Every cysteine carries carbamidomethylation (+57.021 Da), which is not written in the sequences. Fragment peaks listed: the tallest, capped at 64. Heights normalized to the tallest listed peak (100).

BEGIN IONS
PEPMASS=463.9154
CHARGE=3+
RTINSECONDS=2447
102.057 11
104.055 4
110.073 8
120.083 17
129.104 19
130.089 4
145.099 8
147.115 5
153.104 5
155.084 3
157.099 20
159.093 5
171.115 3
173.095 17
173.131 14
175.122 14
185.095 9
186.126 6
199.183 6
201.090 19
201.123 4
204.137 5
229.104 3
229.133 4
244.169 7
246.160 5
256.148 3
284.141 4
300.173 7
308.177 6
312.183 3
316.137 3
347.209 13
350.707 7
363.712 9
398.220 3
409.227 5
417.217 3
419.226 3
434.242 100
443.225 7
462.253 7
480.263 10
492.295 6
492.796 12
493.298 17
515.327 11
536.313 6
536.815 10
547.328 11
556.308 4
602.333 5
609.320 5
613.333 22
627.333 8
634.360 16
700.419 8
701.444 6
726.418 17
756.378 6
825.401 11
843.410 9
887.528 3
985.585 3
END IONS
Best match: GLHTAFESISTAR
ID confidence: 99%
Formula: C60H96N18O20 | Bond coverage: 11 of 12 | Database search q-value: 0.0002 | Precursor neutral mass: 1388.724 Da
Labelled peaks:
102.057 → immonium E
110.073 → immonium H
120.083 → immonium F
145.099 → internal TA-CO
153.104 → b2-H2O
155.084 → internal TA-H2O
171.115 → b2
173.095 → internal TA
175.122 → y1
229.133 → y2-NH3
246.160 → y2
308.177 → b3
347.209 → y3
409.227 → b4
417.217 → y4-NH3
434.242 → y4
462.253 → b5-H2O
480.263 → b5
547.328 → y5
609.320 → b6-H2O
627.333 → b6
634.360 → y6
756.378 → b7
825.401 → b8-H2O
843.410 → b8

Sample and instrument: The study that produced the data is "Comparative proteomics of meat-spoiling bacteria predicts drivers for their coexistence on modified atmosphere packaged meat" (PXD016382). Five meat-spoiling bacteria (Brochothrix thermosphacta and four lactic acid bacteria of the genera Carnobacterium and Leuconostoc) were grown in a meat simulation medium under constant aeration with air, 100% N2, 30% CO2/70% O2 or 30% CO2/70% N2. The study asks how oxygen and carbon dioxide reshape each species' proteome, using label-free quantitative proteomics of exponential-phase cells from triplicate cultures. Proteolysis was carried out with trypsin. Instrument: Q Exactive HF-X (fragmentation by HCD).